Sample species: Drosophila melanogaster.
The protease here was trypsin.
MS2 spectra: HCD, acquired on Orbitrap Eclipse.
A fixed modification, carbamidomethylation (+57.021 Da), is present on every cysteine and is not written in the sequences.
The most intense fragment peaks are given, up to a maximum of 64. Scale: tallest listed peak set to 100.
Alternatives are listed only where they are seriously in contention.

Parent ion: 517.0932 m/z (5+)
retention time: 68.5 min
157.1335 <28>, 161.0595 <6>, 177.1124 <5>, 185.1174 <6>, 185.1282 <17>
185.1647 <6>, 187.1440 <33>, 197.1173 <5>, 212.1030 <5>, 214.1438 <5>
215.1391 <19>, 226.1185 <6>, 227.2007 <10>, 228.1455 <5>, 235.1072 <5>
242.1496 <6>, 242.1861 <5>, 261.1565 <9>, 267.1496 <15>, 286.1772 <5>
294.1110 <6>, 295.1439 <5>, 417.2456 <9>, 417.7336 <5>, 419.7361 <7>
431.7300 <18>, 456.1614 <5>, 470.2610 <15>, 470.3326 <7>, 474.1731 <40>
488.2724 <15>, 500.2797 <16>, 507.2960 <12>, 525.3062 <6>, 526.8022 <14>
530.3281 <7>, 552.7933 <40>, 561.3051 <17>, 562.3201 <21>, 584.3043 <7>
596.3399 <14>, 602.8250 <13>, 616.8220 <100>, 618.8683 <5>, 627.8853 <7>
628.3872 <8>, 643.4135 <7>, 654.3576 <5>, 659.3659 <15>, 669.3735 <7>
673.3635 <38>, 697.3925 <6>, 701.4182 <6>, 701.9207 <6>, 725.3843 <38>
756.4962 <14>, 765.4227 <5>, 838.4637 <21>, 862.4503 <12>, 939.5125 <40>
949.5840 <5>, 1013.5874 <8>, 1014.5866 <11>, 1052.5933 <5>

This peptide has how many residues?
It has 23 residues.

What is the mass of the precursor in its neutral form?
Taking the proton mass 1.00728 off the m/z and then multiplying by 5 gives 2580.430 Da.

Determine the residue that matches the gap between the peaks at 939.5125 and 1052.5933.
The difference is 113.0808, which corresponds to leucine or isoleucine (L/I), residue mass 113.0841.

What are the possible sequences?
ARPSIEAHLEQILAITIEASYKK
Est. probability: 99%

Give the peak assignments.
- LA-CO internal, 157.1335
- LA internal, 185.1282
- IT-CO internal, 187.1440
- IT internal, 215.1391
- b_2, 228.1455
- QI internal, 242.1496
- AIT internal, 286.1772
- y_7^2+, 419.7361
- b_8^2+, 431.7300
- y_8^2+, 470.2610
- b_9^2+, 488.2724
- y_9^2+, 526.8022
- b_10^2+, 552.7933
- y_10^2+, 562.3201
- y_5, 596.3399
- b_11^2+, 616.8220
- y_11^2+, 618.8683
- b_6, 654.3576
- b_12^2+, 673.3635
- b_14^2+, 765.4227
- y_7, 838.4637
- b_8, 862.4503
- y_8, 939.5125
- y_9, 1052.5933

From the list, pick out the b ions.
b2, b6, b8, b9, b10, b11, b12 and b14.

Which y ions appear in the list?
y5, y7, y8, y9, y10 and y11.

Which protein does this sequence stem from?
FI03275p (CG32164-RA, B5RIL6), residues 1055 to 1077; number of other genes with the same peptide: 1.